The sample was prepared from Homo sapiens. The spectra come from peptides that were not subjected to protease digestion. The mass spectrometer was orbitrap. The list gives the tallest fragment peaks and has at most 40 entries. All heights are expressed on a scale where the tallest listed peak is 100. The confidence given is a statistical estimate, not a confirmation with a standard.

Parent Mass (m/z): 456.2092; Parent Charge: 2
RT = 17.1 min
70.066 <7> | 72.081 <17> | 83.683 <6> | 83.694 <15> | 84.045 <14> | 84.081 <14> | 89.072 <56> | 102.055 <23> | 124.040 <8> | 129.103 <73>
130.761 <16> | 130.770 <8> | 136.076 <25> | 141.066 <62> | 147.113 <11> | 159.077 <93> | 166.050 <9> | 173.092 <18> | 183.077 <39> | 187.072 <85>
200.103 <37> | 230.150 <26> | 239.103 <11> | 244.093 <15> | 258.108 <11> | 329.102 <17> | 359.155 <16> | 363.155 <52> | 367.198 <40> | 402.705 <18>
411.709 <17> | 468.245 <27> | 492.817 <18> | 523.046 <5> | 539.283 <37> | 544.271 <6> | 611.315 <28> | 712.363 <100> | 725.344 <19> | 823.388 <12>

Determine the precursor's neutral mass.
By the relation M = (m/z − 1.00728) × 2, M is 910.404 Da.

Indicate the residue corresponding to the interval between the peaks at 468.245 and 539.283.
The spacing of 71.038 matches alanine (A), whose residue mass is 71.037.

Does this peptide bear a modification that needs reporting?
The answer is no.

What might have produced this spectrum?
GEGEATKGY
Estimated confidence: 99%
Lower-ranked matches: none close

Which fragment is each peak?
159.077 (a(2)), 187.072 (b(2)), 367.198 (y(3)), 539.283 (y(5)), 468.245 (y(4)), 136.076 (Y immonium), 102.055 (E immonium), 725.344 (y(7)), 359.155 (internal GEAT), 244.093 (b(3)), 84.081 (K-NH3 immonium), 84.045 (E-H2O immonium), 239.103 (y(2)), 258.108 (internal GEA)

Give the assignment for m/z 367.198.
The signal at m/z 367.198 is annotated y(3): the last 3 residues (KGY), charge 1+.